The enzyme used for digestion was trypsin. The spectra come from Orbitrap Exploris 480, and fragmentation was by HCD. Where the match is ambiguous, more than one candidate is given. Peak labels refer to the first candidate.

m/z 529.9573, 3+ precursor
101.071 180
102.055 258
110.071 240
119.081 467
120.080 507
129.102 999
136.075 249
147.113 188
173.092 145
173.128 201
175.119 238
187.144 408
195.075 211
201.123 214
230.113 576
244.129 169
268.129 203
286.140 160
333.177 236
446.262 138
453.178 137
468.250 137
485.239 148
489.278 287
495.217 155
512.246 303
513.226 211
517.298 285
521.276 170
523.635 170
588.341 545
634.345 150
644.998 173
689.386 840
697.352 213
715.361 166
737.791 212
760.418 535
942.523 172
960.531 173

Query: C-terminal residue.
Lysine, symbol K.

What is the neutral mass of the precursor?
It is 1586.850 Da, since (m/z − 1.00728) × 3 gives that value.

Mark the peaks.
{"129.102": "y1-H2O", "689.386": "y7", "230.113": "b2", "588.341": "y6", "760.418": "y8", "517.298": "y5", "333.177": "y3", "697.352": "b7-H2O", "268.129": "int PST-H2O", "147.113": "y1", "101.071": "imm Q", "960.531": "y10", "942.523": "y10-H2O", "244.129": "y2-H2O", "715.361": "b7", "286.140": "int PST", "446.262": "y4"}

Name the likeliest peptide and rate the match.
* TQPSTISLATAAIADK (secure)

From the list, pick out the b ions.
b2 and b7.

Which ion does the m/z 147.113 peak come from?
The peak at m/z 147.113 belongs to y1, i.e. the last residue (K), charge 1+.

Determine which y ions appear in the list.
y1, y3, y4, y5, y6, y7, y8 and y10.